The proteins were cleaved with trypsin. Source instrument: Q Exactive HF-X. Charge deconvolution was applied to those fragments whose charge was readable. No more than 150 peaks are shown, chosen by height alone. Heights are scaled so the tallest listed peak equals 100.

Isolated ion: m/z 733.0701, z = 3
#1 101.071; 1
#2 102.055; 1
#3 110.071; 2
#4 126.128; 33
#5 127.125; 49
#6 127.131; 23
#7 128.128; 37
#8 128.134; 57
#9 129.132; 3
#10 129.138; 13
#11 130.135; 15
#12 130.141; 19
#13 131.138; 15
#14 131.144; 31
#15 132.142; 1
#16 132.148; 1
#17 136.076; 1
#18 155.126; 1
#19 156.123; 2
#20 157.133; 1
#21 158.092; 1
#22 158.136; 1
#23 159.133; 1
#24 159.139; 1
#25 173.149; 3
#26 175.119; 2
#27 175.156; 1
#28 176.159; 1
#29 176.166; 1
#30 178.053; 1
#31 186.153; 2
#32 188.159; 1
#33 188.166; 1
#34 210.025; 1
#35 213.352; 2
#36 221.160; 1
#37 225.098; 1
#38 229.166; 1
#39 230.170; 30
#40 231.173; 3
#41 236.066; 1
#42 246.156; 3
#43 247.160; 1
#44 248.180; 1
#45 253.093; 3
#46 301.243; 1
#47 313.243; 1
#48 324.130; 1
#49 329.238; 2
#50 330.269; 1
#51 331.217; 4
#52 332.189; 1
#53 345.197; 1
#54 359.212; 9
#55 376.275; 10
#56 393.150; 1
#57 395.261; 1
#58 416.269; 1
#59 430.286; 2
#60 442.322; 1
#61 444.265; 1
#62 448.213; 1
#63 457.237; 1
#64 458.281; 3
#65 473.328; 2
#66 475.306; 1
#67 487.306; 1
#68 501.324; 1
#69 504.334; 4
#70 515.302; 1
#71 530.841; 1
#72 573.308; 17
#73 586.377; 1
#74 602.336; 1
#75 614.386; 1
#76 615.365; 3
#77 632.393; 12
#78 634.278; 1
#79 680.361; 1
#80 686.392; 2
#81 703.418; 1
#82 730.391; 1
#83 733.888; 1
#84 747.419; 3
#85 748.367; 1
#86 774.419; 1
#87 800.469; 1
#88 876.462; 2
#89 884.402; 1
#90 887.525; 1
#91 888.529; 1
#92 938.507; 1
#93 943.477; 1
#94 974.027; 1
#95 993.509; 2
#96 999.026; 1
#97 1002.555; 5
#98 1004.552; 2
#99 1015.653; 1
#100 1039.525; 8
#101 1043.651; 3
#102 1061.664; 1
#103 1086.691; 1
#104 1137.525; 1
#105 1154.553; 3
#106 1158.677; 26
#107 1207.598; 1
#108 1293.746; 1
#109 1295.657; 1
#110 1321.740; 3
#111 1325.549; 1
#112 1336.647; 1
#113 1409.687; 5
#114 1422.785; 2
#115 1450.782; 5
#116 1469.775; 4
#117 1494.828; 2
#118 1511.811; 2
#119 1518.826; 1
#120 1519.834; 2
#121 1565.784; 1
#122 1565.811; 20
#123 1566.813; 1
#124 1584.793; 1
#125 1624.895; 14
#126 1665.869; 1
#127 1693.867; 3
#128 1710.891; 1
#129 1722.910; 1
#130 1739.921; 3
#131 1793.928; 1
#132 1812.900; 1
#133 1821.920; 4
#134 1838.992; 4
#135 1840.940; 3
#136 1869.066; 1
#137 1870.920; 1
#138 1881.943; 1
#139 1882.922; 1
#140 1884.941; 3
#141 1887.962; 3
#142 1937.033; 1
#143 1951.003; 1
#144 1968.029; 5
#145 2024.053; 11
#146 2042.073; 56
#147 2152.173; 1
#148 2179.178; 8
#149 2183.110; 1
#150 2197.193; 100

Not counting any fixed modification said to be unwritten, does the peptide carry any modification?
Yes, modified as follows: a TMT 6/10/11-plex tag on the N-terminus, a TMT 6/10/11-plex tag on K5 and a TMT 6/10/11-plex tag on K12.

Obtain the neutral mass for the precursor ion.
The m/z less the proton mass (1.00728), all multiplied by 3, is 2196.188 Da.

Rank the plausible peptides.
(+229.16)-EVDLK(+229.16)DYEDQQK(+229.16), probability 0.99

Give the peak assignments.
m/z 376.275: y1
m/z 504.334: y2
m/z 632.393: y3
m/z 747.419: y4
m/z 876.462: y5
m/z 1039.525: y6
m/z 1154.553: y7
m/z 1511.811: y8
m/z 1624.895: y9
m/z 1739.921: y10
m/z 1838.992: y11
m/z 359.212: b1
m/z 458.281: b2
m/z 573.308: b3
m/z 686.392: b4
m/z 1043.651: b5
m/z 1158.677: b6
m/z 1321.740: b7
m/z 1450.782: b8
m/z 1565.811: b9
m/z 1693.867: b10
m/z 1821.920: b11
m/z 487.306: y2-17
m/z 614.386: y3-18
m/z 615.365: y3-17
m/z 730.391: y4-17
m/z 1137.525: y7-17
m/z 331.217: a1
m/z 430.286: a2
m/z 1015.653: a5
m/z 1293.746: a7
m/z 1422.785: a8
m/z 1665.869: a10
m/z 1793.928: a11
m/z 2197.193: parent
m/z 586.377: int DLK(+229.16)
m/z 101.071: imm Q
m/z 102.055: imm E
m/z 136.076: imm Y
m/z 230.170: intact tag
m/z 126.128: tag reporter
m/z 127.125: tag reporter
m/z 127.131: tag reporter
m/z 128.128: tag reporter
m/z 128.134: tag reporter
m/z 129.132: tag reporter
m/z 129.138: tag reporter
m/z 130.135: tag reporter
m/z 130.141: tag reporter
m/z 131.138: tag reporter
m/z 131.144: tag reporter
m/z 132.142: tag reporter isotope
m/z 132.148: tag reporter isotope
m/z 231.173: intact tag isotope
m/z 1566.813: b9 isotope

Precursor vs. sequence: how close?
The error is +0.1 ppm relative to the theoretical m/z of 733.0700.

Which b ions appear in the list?
b1, b2, b3, b4, b5, b6, b7, b8, b9, b10 and b11.

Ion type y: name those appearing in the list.
y1, y2, y3, y4, y5, y6, y7, y8, y9, y10 and y11.